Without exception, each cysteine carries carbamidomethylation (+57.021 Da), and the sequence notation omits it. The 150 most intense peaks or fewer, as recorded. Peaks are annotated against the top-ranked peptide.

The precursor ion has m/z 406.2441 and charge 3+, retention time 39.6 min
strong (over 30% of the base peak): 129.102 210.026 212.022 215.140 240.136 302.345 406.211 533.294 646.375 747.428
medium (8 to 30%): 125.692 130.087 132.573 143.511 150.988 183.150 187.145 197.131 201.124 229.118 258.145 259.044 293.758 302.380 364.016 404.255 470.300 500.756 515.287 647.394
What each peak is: y3 +KEK = 404.255, y4 +E = 533.294, y5 +L = 646.375, y6 +T = 747.428, b4 = 470.300, y1-H2O = 129.102, y1-NH3 = 130.087, y2-H2O = 258.145, y4-H2O = 515.287
Best hit: KVEITLEKEK
Reliability: probable
Next best: none found
Modifications: none
Molecular formula: C54H97N13O18
Mass error: +2.5 ppm
Bond coverage: 4 of 9
Precursor neutral mass: 1215.710 Da
Order not fixed by the main ion series: K1-I4, K8-K10

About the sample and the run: organism=Saccharomyces cerevisiae. Mitochondria (1 mg) isolated by differential centrifugation, solubilised in 1% digitonin, separated by blue native gradient PAGE, cryo-sliced (300 µm); slices digested and analysed by LC-MS/MS on an Orbitrap Exploris 480. Sample conditions: material: isolated mitochondria; extract: digitonin-solubilised protein complexes, blue native gel slice; fraction: gel slice 113. The enzyme used for digestion was trypsin. Spectra were acquired on Orbitrap Exploris 480.